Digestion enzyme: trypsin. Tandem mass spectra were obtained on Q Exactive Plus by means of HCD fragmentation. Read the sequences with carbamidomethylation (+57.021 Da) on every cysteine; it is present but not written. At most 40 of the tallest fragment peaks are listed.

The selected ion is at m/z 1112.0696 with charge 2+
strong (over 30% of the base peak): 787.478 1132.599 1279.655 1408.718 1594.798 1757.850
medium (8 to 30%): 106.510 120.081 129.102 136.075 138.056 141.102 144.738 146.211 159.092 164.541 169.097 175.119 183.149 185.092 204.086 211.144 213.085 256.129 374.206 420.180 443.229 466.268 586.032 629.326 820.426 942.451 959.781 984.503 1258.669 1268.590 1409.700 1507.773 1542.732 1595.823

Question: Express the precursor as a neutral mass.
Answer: 2222.125 Da, found by subtracting 1.00728 from the m/z and multiplying the difference by 2.

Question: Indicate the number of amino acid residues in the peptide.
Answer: 20 residues long.

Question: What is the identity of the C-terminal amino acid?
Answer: The residue is arginine (R).

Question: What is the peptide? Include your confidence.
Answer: APSPLYSVEFSEEPFGVIVR [secure, 99%]

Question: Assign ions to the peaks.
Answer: Imm-F 120.081 | Imm-Y 136.075 | a2+ 141.102 | b2+ 169.097 | y1+ 175.119 | internal PL-CO 183.149 | internal PS 185.092 | internal PL 211.144 | b3+ 256.129 | internal PLY 374.206 | b5+ 466.268 | b6+ 629.326 | y7+ 787.478 | y17++ 984.503 | y10+ 1132.599 | y11+ 1279.655 | y12+ 1408.718 | y13+ 1507.773 | y14+ 1594.798 | y15+ 1757.850

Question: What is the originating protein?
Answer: Lysosomal alpha-glucosidase (GAA, P10253), residues 204 to 223.

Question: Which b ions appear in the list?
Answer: b2, b3, b5 and b6.